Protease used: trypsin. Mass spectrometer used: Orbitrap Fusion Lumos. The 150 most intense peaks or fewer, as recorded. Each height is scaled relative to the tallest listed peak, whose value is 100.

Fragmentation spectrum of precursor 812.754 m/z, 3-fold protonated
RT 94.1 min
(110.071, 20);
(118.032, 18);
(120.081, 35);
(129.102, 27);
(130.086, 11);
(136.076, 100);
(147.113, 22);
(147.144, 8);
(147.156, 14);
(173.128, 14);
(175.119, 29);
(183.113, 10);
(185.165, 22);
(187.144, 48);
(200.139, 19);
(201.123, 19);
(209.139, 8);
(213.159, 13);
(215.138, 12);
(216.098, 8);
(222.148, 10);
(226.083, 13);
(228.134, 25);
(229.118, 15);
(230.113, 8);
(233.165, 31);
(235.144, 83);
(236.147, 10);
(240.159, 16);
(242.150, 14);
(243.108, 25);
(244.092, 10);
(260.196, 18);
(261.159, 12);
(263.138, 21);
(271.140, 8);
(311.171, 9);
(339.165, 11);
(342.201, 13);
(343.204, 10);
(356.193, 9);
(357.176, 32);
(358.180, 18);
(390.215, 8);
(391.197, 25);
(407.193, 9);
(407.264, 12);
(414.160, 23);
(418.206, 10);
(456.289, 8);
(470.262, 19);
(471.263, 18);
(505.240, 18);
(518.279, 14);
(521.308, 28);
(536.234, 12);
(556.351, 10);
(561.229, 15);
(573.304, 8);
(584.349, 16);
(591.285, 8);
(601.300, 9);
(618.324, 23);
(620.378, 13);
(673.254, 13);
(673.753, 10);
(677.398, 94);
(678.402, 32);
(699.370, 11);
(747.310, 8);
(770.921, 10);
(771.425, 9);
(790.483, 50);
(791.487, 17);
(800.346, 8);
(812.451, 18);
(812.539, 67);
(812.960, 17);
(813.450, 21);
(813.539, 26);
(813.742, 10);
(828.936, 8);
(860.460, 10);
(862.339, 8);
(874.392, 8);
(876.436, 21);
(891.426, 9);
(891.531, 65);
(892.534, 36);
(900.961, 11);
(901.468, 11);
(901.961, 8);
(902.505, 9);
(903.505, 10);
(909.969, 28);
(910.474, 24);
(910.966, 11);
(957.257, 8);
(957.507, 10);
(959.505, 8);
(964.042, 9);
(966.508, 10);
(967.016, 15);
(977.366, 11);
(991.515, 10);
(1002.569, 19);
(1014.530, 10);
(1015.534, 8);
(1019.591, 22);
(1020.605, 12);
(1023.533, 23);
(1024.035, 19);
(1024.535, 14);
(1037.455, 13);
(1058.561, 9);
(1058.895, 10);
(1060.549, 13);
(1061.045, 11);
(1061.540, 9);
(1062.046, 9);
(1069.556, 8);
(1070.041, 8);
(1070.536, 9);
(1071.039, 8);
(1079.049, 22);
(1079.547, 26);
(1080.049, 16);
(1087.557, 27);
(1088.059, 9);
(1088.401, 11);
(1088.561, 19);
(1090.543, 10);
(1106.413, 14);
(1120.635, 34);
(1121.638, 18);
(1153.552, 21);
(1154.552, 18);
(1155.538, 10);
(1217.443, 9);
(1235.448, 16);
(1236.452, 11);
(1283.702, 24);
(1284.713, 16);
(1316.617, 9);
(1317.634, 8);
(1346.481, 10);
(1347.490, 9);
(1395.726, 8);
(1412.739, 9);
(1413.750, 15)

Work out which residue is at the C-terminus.
Lysine (K)

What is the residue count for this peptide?
Residues: 20.

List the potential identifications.
YVQNIYDKEYTQTLGVNFLK (99%)

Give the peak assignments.
imm(F) = 120.081 | y1-H2O = 129.102 | y1-NH3 = 130.086 | imm(Y) = 136.076 | y1 = 147.113 | TL-CO internal = 187.144 | VQ-CO internal = 200.139 | TL internal = 215.138 | VQ internal = 228.134 | TQ internal = 230.113 | a2 = 235.144 | a2 M+1 = 236.147 | QN internal = 243.108 | y2 = 260.196 | y4^2+ = 261.159 | b2 = 263.138 | GVN internal = 271.140 | QNI internal = 356.193 | b3 = 391.197 | YDK internal = 407.193 | y3 = 407.264 | GVNF internal = 418.206 | b4 = 505.240 | y4 = 521.308 | YDKE internal = 536.234 | b5-NH3 = 601.300 | b5 = 618.324 | y5 = 620.378 | y6 = 677.398 | y6 M+1 = 678.402 | y13^2+ = 770.921 | y13^2+ M+1 = 771.425 | y7 = 790.483 | y7 M+1 = 791.487 | y8 = 891.531 | y8 M+1 = 892.534 | y15-H2O^2+ = 900.961 | y15-H2O^2+ M+1 = 901.468 | y15^2+ = 909.969 | y15^2+ M+1 = 910.474 | y16-H2O^2+ = 957.507 | y16^2+ = 966.508 | y16^2+ M+1 = 967.016 | y9-NH3 = 1002.569 | y17-H2O^2+ = 1014.530 | y9 = 1019.591 | y17^2+ = 1023.533 | y17^2+ M+1 = 1024.035 | y17^2+ M+2 = 1024.535 | y18-NH3^2+ = 1079.049 | y18-NH3^2+ M+1 = 1079.547 | y18-NH3^2+ M+2 = 1080.049 | y18^2+ = 1087.557 | y18^2+ M+1 = 1088.059 | y18^2+ M+2 = 1088.561 | y10 = 1120.635 | y10 M+1 = 1121.638 | b9 = 1153.552 | b9 M+1 = 1154.552 | y11 = 1283.702 | y11 M+1 = 1284.713 | b10 = 1316.617 | y12-NH3 = 1395.726 | y12 = 1412.739

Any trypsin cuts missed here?
Yes; the enzyme missed 1, after K8.

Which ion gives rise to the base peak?
Identity of m/z 136.076: imm(Y) - the immonium ion of tyrosine.

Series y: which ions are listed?
y1, y2, y3, y4, y5, y6, y7, y8, y9, y10, y11, y12, y13, y15, y16, y17 and y18.